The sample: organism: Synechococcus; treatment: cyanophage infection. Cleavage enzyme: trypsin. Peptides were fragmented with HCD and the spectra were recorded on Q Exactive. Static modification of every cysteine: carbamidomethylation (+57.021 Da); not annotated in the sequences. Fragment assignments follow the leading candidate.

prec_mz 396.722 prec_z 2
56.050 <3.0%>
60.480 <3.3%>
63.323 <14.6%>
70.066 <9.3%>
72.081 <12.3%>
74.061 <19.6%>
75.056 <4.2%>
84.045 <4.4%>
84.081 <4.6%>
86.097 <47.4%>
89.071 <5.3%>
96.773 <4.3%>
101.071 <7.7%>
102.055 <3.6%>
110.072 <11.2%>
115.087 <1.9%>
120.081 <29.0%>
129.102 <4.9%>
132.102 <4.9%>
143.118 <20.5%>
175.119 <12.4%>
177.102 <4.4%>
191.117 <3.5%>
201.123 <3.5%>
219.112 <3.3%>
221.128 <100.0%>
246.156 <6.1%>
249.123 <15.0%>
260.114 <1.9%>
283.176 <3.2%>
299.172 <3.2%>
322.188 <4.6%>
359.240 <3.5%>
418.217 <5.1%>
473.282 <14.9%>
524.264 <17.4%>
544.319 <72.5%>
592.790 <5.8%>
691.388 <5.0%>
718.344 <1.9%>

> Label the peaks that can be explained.
y1 +R 175.119
y2 +A 246.156
y3 +L 359.240
y4 +N 473.282
y5 +A 544.319
y6 +F 691.388
b2 +TF 249.123
a1 74.061
a2 221.128
FA-CO internal 191.117
FA internal 219.112
ANL internal 299.172
L/I immonium 86.097
F immonium 120.081

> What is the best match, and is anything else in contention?
- TFANLAR [99%]

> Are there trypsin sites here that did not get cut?
No, none.

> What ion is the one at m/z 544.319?
At m/z 544.319 the ion is y5, which denotes the last 5 residues (ANLAR), charge 1+.